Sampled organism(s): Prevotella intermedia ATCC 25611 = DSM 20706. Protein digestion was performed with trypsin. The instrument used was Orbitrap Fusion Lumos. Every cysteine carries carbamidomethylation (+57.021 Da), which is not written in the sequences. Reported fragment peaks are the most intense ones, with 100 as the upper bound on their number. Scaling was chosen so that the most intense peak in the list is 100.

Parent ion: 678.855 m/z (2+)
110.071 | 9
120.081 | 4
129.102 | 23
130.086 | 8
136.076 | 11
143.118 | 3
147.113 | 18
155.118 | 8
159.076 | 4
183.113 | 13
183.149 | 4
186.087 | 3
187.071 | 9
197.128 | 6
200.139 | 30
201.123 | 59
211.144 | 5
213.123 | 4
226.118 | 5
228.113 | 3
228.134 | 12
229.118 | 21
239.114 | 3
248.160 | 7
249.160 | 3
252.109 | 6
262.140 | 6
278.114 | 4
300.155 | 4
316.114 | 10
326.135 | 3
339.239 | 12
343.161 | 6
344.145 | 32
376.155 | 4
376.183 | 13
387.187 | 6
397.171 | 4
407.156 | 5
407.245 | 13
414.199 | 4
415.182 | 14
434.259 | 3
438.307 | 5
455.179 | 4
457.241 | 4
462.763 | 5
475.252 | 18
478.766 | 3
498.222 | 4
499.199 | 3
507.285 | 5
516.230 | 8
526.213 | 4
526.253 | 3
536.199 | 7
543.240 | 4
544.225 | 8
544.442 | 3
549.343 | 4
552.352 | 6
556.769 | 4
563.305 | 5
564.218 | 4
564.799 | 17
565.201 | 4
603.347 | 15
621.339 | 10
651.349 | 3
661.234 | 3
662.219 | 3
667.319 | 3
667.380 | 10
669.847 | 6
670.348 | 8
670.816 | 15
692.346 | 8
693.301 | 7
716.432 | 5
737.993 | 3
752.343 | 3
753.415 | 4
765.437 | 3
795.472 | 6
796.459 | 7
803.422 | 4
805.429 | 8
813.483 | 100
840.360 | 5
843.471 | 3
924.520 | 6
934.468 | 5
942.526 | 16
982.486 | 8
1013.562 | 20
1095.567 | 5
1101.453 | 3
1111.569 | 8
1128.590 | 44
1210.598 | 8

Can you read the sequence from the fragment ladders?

The precursor m/z of 678.855 at charge 2+ translates to a neutral mass of 1355.695 Da.

y series, reading in from the C-terminus, initial value water plus a proton (19.018):
y1 147.113: +128.095 = K
y2 262.140: +115.027 = D
y3 376.183: +114.043 = N
y4 475.252: +99.069 = V
y5 603.347: +128.095 = K
y6 716.432: +113.085 = L/I
y7 813.483: +97.051 = P
y8 942.526: +129.043 = E
y9 1013.562: +71.036 = A
y10 1128.590: +115.028 = D
Taking the last y ion from MH+ leaves 228.11 = a gap that could be D + L/I, or E + V, or M + P

b series, read from the N-terminus, starting from a proton (1.007):
b2 229.118: +228.111 = a gap that could be D + L/I, or E + V, or M + P
b3 344.145: +115.027 = D
b4 415.182: +71.037 = A
b5 544.225: +129.043 = E
b? 1095.567: +551.342 = an unread stretch
b? 1210.598: +115.031 = D
What is left from the last b ion to MH+ less water: 128.09 = K

So far the sequence reads <gap 228.111>DAEPLKVNDK, with masses in place of the unread parts. Any L could be I.

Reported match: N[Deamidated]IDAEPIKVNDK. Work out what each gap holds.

N[Deamidated]I weighs 228.111, for the gap of 228.111.
Its calculated mass is 1355.693 Da, and the precursor gives 1355.695.

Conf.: secure, 99%
Labelled peaks: [(147.113, "y1"), (262.140, "y2"), (376.183, "y3"), (475.252, "y4"), (603.347, "y5"), (716.432, "y6"), (813.483, "y7"), (407.245, "y7++"), (942.526, "y8"), (1013.562, "y9"), (507.285, "y9++"), (1128.590, "y10"), (564.799, "y10++"), (621.339, "y11++"), (229.118, "b2"), (344.145, "b3"), (415.182, "b4"), (544.225, "b5"), (1095.567, "b10"), (1210.598, "b11"), (129.102, "y1-H2O"), (130.086, "y1-NH3"), (457.241, "y4-H2O"), (795.472, "y7-H2O"), (796.459, "y7-NH3"), (924.520, "y8-H2O"), (462.763, "y8-H2O++"), (1111.569, "y10-NH3"), (326.135, "b3-H2O"), (397.171, "b4-H2O"), (526.213, "b5-H2O"), (201.123, "a2"), (387.187, "a4"), (516.230, "a5"), (669.847, "parent-H2O++"), (159.076, "internal-DA-CO"), (183.149, "internal-PI-CO"), (187.071, "internal-DA"), (211.144, "internal-PI"), (300.155, "internal-IDA"), (316.114, "internal-DAE"), (339.239, "internal-PIK"), (438.307, "internal-PIKV"), (552.352, "internal-PIKVN"), (667.380, "internal-PIKVND"), (670.348, "parent-H2O++ isotope")]